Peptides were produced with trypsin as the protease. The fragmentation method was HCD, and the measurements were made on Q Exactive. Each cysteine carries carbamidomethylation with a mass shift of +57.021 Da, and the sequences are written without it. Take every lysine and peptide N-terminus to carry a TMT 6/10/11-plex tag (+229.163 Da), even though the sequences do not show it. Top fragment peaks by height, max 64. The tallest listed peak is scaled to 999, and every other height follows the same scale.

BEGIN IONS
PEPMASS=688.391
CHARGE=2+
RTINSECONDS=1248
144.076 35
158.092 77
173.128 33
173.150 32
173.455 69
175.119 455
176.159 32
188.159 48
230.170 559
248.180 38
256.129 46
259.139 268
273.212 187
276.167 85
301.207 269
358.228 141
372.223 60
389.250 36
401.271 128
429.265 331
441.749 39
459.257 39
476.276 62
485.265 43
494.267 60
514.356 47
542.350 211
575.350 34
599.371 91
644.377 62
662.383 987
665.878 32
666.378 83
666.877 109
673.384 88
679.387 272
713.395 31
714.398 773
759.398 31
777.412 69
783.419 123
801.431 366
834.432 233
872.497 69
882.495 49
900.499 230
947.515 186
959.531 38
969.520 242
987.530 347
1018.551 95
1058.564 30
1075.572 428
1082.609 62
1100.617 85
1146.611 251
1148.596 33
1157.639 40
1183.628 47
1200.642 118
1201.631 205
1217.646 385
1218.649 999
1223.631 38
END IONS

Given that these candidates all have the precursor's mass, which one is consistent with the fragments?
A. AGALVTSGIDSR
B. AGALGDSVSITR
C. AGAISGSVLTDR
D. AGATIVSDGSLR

Best fit: B

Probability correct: 99%
Ions assigned:
- 158.092: y1-NH3
- 175.119: y1
- 230.170: tag ion
- 259.139: y2-NH3
- 273.212: a1
- 276.167: y2
- 301.207: b1
- 358.228: b2
- 372.223: y3-NH3
- 389.250: y3
- 401.271: a3
- 429.265: b3
- 459.257: y4-NH3
- 514.356: a4
- 542.350: b4
- 575.350: y5
- 599.371: b5
- 644.377: y6-H2O
- 662.383: y6
- 679.387: p-H2O²⁺
- 714.398: b6
- 759.398: y7-H2O
- 777.412: y7
- 783.419: b7-H2O
- 801.431: b7
- 834.432: y8
- 882.495: b8-H2O
- 900.499: b8
- 947.515: y9
- 959.531: a9
- 969.520: b9-H2O
- 987.530: b9
- 1018.551: y10
- 1075.572: y11
- 1082.609: b10-H2O
- 1100.617: b10